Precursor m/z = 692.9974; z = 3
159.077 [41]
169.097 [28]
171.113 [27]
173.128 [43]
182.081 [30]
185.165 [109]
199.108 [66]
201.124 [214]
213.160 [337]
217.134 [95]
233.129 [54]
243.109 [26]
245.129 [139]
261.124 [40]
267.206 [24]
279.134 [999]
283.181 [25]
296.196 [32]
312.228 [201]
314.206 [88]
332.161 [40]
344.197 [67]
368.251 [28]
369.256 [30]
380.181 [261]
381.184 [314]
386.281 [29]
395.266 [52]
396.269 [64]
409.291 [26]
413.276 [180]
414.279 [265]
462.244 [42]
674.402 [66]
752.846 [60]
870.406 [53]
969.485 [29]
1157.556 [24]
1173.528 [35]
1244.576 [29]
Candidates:
#1 SAPFVAPYASSYNAHSIAHS [good]
Error: +0.1 ppm
Explained intensity: 4%
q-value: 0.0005
Precursor neutral mass: 2075.970 Da
Order taken from the database: S1-A2, P3-A6, P7-Y8, S10-A18, H19-S20
Peak annotations: y2 at 243.109 | y11 at 1173.528 | y12 at 1244.576 | y14(2+) at 752.846 | b2 at 159.077

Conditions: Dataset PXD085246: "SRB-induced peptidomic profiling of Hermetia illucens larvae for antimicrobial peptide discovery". The material is from Hermetia illucens. Protease: none. Mass spectrometer: Q Exactive HF-X. Fragmentation method: HCD.